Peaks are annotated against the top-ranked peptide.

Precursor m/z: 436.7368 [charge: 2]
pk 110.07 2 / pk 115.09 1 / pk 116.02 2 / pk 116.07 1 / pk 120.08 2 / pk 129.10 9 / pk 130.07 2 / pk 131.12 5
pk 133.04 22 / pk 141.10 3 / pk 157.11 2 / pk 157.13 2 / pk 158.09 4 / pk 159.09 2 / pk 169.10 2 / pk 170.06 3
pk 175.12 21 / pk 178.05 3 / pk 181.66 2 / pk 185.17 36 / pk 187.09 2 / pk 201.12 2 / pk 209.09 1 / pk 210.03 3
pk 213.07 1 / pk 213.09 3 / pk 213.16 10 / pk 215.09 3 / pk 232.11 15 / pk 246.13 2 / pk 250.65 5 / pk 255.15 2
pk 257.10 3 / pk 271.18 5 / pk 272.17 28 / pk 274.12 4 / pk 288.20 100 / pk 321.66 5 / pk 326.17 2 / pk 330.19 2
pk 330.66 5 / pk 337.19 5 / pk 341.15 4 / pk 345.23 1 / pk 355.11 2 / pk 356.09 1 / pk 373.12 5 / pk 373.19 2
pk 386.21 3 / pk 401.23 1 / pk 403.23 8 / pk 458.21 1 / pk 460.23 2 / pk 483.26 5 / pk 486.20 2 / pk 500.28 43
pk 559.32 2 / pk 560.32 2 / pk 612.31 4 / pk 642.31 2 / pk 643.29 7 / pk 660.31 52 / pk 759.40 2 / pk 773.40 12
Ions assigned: 133.04: C(cam) immonium | 157.11: y1-H2O+ | 158.09: y1-NH3+ | 175.12: y1+ | 185.17: a2+ | 213.09: internal-PD | 213.16: b2+ | 246.13: internal-LC(cam)-CO | 250.65: y4++ | 271.18: y2-NH3+ | 274.12: internal-LC(cam) | 288.20: y2+ | 321.66: y5-H2O++ | 326.17: internal-PDL | 330.66: y5++ | 373.12: internal-C(cam)PD | 373.19: b3+ | 386.21: y3-NH3+ | 403.23: y3+ | 483.26: y4-NH3+ | 486.20: internal-LC(cam)PD | 500.28: y4+ | 642.31: y5-H2O+ | 643.29: y5-NH3+ | 660.31: y5+ | 773.40: y6+
Peptide: VLC(cam)PDLR (prob. 99%)
Chemical formula: C37H65N11O11S; Calculated monoisotopic mass: 871.4586 Da; Precursor mass error: +0.5 ppm; Matched intensity: 74%; Backbone bonds with an ion: 6 of 6; Order taken from the database: none

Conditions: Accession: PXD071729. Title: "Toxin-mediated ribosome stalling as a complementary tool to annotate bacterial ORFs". The analysed material came from Mycobacterium tuberculosis H37Rv. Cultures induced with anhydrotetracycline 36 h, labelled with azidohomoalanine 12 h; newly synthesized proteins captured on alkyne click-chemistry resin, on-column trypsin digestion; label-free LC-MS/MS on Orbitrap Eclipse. The proteins underwent trypsin digestion. Instrument = Orbitrap Eclipse.